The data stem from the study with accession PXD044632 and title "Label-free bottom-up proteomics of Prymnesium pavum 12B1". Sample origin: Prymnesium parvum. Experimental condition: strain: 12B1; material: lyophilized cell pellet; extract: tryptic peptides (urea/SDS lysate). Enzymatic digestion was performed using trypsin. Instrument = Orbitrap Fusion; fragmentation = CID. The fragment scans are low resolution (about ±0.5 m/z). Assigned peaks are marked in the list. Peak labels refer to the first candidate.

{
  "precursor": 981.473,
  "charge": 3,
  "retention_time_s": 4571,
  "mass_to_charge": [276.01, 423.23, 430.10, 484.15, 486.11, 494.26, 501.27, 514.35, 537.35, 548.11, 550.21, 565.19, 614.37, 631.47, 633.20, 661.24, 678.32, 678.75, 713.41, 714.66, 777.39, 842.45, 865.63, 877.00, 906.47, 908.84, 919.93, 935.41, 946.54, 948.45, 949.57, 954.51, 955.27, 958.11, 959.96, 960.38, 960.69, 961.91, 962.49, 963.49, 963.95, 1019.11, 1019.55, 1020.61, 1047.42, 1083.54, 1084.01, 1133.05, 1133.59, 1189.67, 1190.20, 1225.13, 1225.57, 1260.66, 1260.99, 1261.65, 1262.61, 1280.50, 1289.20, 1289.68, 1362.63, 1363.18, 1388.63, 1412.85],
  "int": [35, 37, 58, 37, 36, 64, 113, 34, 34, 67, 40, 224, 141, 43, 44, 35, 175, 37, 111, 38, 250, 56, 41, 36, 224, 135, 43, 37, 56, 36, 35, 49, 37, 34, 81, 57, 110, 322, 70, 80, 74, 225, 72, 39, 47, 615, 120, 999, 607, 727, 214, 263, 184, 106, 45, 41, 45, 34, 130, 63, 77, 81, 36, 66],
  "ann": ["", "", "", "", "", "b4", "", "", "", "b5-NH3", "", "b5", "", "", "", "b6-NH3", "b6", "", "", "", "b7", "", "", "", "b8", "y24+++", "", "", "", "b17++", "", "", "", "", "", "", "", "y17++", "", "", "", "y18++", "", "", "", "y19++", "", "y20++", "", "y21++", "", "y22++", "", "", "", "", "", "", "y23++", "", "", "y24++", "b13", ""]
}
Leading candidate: AM[Oxidation]M[Oxidation]QAIVENPSLASTYRPTSVTC[Carbamidomethyl]VQR (90%)
Theoretical neutral mass: 2941.4096 Da; Matched intensity: 57%; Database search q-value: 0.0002; Protein's organism: Prymnesium parvum; Observed mass: 2941.397 Da; Order not fixed by the main ion series: A1-M2, P10-A13, S14-R17, P18-R26